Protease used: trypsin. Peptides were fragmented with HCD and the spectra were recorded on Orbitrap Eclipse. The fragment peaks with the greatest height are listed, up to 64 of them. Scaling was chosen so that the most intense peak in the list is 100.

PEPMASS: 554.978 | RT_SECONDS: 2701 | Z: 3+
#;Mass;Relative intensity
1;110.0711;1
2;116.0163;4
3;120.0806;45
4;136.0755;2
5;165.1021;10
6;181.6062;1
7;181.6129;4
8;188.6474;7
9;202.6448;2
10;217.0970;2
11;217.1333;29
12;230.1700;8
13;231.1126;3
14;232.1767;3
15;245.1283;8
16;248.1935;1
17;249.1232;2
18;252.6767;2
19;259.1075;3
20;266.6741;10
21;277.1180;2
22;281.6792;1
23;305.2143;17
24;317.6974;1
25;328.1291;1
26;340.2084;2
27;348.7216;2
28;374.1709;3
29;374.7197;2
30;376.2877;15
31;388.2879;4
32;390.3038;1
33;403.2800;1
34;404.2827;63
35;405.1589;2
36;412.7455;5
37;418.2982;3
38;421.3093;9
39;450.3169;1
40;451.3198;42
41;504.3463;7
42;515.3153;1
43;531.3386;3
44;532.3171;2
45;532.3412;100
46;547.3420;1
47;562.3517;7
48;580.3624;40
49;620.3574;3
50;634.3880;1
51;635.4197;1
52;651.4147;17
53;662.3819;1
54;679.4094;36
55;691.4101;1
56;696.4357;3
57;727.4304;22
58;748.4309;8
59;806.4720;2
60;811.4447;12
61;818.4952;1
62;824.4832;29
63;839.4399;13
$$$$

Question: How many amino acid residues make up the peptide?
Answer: Residues: 8.

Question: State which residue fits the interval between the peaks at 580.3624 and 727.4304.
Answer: A difference of 147.0680 is observed; it matches phenylalanine (F), residue mass 147.0684.

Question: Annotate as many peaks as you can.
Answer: imm. F 120.0806 | PF-CO internal 217.1333 | PF internal 245.1283 | FE-CO internal 249.1232 | FE-H2O internal 259.1075 | FE internal 277.1180 | y2-H2O^2 281.6792 | whole tag 305.2143 | PFE internal 374.1709 | a1 376.2877 | b1 404.2827 | FC(cam)P internal 405.1589 | y4^2 412.7455 | y1 451.3198 | a2 504.3463 | b2-NH3 515.3153 | b2 532.3412 | y2-H2O 562.3517 | y2 580.3624 | a3 651.4147 | b3-NH3 662.3819 | b3 679.4094 | y3 727.4304 | y4-H2O 806.4720 | a4 811.4447 | y4 824.4832 | b4 839.4399

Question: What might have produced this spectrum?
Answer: (tmtpro)-VQFC(cam)PFEK(tmtpro)
ID confidence: almost certain, 99%

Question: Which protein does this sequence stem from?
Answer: Large ribosomal subunit protein mL53 (MRPL53, Q96EL3), residues 18 to 25.

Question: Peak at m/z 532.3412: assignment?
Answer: mz=532.3412; ion=b2; description=the first 2 residues (VQ), charge 1+

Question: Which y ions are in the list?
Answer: y1, y2, y3 and y4.

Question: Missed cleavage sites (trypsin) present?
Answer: It has none.